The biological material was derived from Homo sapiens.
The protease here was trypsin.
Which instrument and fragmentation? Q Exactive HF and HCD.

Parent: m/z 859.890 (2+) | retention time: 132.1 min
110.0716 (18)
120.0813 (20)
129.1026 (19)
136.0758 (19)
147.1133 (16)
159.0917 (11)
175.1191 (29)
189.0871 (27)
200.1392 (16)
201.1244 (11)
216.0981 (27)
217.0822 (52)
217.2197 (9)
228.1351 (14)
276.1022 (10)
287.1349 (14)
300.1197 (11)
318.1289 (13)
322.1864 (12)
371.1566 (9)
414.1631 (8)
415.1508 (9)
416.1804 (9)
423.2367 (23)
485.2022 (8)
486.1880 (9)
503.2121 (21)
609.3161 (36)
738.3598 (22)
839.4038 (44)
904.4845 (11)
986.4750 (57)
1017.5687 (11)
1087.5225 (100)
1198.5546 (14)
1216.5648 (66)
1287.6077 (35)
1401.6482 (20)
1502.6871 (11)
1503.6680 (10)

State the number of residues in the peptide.
It contains 14 residues.

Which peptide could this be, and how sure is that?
{"SETNAETFTEWTFR": "99%"}

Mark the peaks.
1087.5225 is y8, 1216.5648 is y9, 986.4750 is y7, 217.0822 is b2, 839.4038 is y6, 609.3161 is y4, 1287.6077 is y10, 175.1191 is y1, 216.0981 is internal TN, 189.0871 is a2, 423.2367 is y3, 738.3598 is y5, 503.2121 is b5, 1401.6482 is y11, 120.0813 is imm(F), 1198.5546 is y9-18, 287.1349 is internal TNA, 318.1289 is b3, 322.1864 is y2, 300.1197 is b3-18, 1502.6871 is y12, 159.0917 is imm(W), 416.1804 is internal ETNA, 415.1508 is b4-17, 486.1880 is b5-17, 485.2022 is b5-18, 414.1631 is b4-18

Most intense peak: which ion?
The identity of the m/z 1087.5225 peak is y8: the last 8 residues (TFTEWTFR), charge 1+.